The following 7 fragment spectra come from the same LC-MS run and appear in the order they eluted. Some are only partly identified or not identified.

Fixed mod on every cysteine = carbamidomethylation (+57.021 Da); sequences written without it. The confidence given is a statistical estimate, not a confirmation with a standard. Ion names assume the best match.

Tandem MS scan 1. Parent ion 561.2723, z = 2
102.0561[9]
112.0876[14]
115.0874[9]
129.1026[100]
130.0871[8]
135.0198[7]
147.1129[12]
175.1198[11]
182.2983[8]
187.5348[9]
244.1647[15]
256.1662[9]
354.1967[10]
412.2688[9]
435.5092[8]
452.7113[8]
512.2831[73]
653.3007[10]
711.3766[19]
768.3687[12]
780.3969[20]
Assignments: [(147.1129, "y1"), (244.1647, "y2"), (256.1662, "b3"), (412.2688, "b4"), (711.3766, "b7"), (129.1026, "y1-H2O"), (130.0871, "y1-NH3"), (780.3969, "b8-H3PO4"), (115.0874, "a2"), (512.2831, "precursor-H3PO4++"), (112.0876, "R-NH3 immonium")]
Proposed peptides: {"AALRSPDS(ph)PK": "95%"}
Modified residues: phosphorylation on S8 | Observed mass: 1120.530 Da

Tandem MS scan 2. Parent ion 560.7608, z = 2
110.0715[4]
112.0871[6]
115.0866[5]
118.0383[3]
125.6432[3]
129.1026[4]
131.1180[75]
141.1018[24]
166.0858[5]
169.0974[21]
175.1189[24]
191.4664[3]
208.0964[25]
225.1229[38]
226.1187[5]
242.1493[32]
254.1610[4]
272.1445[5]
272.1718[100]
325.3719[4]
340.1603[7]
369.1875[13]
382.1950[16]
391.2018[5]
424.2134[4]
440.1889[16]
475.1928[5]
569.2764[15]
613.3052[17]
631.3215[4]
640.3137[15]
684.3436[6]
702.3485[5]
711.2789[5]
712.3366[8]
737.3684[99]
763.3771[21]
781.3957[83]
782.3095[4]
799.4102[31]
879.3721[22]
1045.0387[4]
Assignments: [(175.1189, "y1"), (272.1718, "y2"), (711.2789, "y6"), (782.3095, "y7"), (879.3721, "y8"), (440.1889, "y8++"), (242.1493, "b2"), (254.1610, "y2-H2O"), (613.3052, "y6-H3PO4"), (684.3436, "y7-H3PO4"), (781.3957, "y8-H3PO4"), (391.2018, "y8-H3PO4++"), (225.1229, "b2-NH3"), (141.1018, "internal PA-CO"), (169.0974, "internal PA"), (226.1187, "internal QP"), (340.1603, "internal PAGN"), (112.0871, "R-NH3 immonium")]
Proposed peptides: {"IQPAGNTS(ph)PR": "95%"}
Modified residues: phosphorylation on S8 | Observed mass: 1119.507 Da

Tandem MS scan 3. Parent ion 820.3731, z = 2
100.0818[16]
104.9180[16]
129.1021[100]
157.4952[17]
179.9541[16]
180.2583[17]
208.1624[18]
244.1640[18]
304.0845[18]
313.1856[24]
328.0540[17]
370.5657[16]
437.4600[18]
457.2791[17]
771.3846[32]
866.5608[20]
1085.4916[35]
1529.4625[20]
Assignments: [(244.1640, "y2"), (457.2791, "b4"), (129.1021, "y1-H2O"), (313.1856, "y3-H3PO4"), (1085.4916, "y10-H3PO4"), (771.3846, "precursor-H3PO4++")]
Proposed peptides: {"KKAEPSEVDMNS(ph)PK": "50%", "KKAEPS(ph)EVDMNSPK": "10%"}
Observed mass: 1638.732 Da

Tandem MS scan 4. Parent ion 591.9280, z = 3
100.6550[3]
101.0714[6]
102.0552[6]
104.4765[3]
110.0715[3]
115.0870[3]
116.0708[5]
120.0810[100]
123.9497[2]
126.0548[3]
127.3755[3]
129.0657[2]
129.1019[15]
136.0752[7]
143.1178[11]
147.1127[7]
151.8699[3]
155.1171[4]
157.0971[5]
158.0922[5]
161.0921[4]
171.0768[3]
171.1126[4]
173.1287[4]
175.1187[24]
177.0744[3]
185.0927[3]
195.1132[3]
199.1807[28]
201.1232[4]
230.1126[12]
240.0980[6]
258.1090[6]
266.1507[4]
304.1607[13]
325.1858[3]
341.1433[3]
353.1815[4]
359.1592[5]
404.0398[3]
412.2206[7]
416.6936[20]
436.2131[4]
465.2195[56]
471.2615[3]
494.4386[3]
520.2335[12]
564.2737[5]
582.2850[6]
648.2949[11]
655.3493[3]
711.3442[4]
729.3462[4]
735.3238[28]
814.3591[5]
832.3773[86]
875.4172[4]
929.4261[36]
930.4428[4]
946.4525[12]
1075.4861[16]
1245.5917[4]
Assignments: [(175.1187, "y1"), (304.1607, "y2"), (520.2335, "y4"), (648.2949, "y5"), (735.3238, "y6"), (832.3773, "y7"), (416.6936, "y7++"), (929.4261, "y8"), (465.2195, "y8++"), (158.0922, "y1-NH3"), (359.1592, "y6-H2O++"), (814.3591, "y7-H2O"), (171.0768, "b2-H3PO4"), (258.1090, "b3-H3PO4"), (157.0971, "internal PS-CO"), (173.1287, "internal SL-CO"), (185.0927, "internal PS"), (195.1132, "internal PP"), (201.1232, "internal SL"), (230.1126, "internal TQ"), (101.0714, "Q immonium"), (102.0552, "E immonium"), (120.0810, "F immonium")]
Proposed peptides: {"TS(ph)SLTQFPPSQSEER": "45%", "TSSLT(ph)QFPPSQSEER": "25%", "TSS(ph)LTQFPPSQSEER": "25%"}
Observed mass: 1772.762 Da

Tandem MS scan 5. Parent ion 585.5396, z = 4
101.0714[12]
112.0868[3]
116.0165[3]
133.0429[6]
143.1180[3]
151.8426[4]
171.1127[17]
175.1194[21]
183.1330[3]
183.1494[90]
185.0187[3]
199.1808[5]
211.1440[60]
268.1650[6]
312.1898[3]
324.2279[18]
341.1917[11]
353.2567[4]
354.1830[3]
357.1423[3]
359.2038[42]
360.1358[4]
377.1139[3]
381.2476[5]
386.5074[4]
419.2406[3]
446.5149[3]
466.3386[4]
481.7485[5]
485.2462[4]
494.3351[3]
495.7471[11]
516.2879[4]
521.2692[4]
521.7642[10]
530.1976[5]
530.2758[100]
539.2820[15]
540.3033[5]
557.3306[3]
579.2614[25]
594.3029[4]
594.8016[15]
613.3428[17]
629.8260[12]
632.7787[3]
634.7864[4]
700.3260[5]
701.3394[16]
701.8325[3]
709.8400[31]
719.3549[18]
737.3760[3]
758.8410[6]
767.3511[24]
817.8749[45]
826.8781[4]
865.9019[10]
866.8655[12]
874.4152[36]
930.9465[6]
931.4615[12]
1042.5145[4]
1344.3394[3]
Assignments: [(175.1194, "y1"), (359.2038, "y3"), (579.2614, "y10++"), (386.5074, "y10+++"), (758.8410, "y13++"), (866.8655, "y15++"), (171.1127, "b2"), (381.2476, "b4"), (494.3351, "b5"), (341.1917, "y3-H2O"), (485.2462, "y5-H3PO4"), (719.3549, "y7-H3PO4"), (481.7485, "y9-H3PO4++"), (530.2758, "y10-H3PO4++"), (594.3029, "y11-H3PO4++"), (634.7864, "y11-NH3++"), (629.8260, "y12-H3PO4++"), (709.8400, "y13-H3PO4++"), (767.3511, "y14-H3PO4++"), (817.8749, "y15-H3PO4++"), (874.4152, "y16-H3PO4++"), (930.9465, "y17-H3PO4++"), (143.1180, "a2"), (353.2567, "a4"), (466.3386, "a5"), (183.1494, "internal LP-CO"), (211.1440, "internal LP"), (268.1650, "internal GLP"), (324.2279, "internal LPL"), (360.1358, "internal CAQ"), (377.1139, "internal TDC"), (540.3033, "internal PLLTD"), (101.0714, "Q immonium"), (112.0868, "R-NH3 immonium"), (133.0429, "C(cam) immonium")]
Proposed peptides: {"LGLPLLTDCAQPSRPHGS(ph)PSR": "90%", "LGLPLLTDCAQPS(ph)RPHGSPSR": "5%"}
Modified residues: phosphorylation on S18 | Observed mass: 2338.129 Da

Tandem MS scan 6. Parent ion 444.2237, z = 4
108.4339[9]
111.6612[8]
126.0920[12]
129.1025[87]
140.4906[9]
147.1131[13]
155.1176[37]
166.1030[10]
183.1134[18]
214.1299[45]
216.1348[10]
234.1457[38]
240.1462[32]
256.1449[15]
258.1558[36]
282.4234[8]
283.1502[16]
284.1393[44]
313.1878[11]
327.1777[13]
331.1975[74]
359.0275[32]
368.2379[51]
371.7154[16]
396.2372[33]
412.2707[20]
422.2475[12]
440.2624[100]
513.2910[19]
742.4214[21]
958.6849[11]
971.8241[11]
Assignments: [(147.1131, "y1"), (234.1457, "y2"), (331.1975, "y3"), (166.1030, "y3++"), (742.4214, "y6"), (371.7154, "y6++"), (258.1558, "b2"), (129.1025, "y1-H2O"), (216.1348, "y2-H2O"), (313.1878, "y3-H2O"), (513.2910, "y9-H3PO4++"), (240.1462, "b2-H2O"), (327.1777, "b3-H3PO4"), (440.2624, "b4-H3PO4"), (256.1449, "internal PW-CO"), (284.1393, "internal PW")]
Proposed peptides: {"RTS(ph)IIS(ph)LTPWKPSK": "55%", "RTS(ph)IISLT(ph)PWKPSK": "40%"}
Observed mass: 1772.866 Da

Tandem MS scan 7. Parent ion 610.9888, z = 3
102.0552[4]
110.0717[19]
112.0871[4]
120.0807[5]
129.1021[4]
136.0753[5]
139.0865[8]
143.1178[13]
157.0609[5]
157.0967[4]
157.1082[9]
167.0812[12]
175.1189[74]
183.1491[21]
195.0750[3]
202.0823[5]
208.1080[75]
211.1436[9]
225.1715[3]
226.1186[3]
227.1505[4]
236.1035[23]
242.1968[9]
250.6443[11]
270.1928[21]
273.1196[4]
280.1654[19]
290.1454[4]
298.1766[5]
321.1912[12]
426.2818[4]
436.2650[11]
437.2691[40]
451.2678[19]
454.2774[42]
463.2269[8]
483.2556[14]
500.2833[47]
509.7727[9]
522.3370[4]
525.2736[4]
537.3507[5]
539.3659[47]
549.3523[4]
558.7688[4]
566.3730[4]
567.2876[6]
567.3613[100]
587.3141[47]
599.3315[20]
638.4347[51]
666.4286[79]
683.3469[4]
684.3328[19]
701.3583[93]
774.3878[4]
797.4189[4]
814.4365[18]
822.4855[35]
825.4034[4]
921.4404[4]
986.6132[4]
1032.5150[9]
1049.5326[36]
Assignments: [(175.1189, "y1"), (290.1454, "y2"), (500.2833, "y4"), (250.6443, "y4++"), (587.3141, "y5"), (701.3583, "y6"), (814.4365, "y7"), (270.1928, "b2"), (454.2774, "b4"), (567.3613, "b5"), (666.4286, "b6"), (157.1082, "y1-H2O"), (273.1196, "y2-NH3"), (483.2556, "y4-NH3"), (683.3469, "y6-H2O"), (684.3328, "y6-NH3"), (797.4189, "y7-NH3"), (436.2650, "b4-H2O"), (549.3523, "b5-H2O"), (822.4855, "b8-H3PO4"), (242.1968, "a2"), (426.2818, "a4"), (539.3659, "a5"), (638.4347, "a6"), (183.1491, "internal IP-CO"), (202.0823, "internal NS"), (211.1436, "internal IP"), (280.1654, "internal IPS-H2O"), (298.1766, "internal IPS"), (112.0871, "R-NH3 immonium")]
Proposed peptides: {"RIPSIVSS(ph)PLNSPLDR": "50%", "RIPSIVS(ph)SPLNSPLDR": "50%"}
Observed mass: 1829.945 Da

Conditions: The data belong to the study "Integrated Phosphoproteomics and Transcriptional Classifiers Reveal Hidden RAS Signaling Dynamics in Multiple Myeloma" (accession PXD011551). The sample comes from Homo sapiens. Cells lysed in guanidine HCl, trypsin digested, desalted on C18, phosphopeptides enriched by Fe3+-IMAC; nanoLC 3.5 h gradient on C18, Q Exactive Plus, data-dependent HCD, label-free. The sample: health: multiple myeloma; strain: MM.1S; extract: phosphopeptide enrichment (Fe3+-IMAC). Proteolytic enzyme: trypsin. How were the spectra acquired? On Q Exactive Plus, using HCD.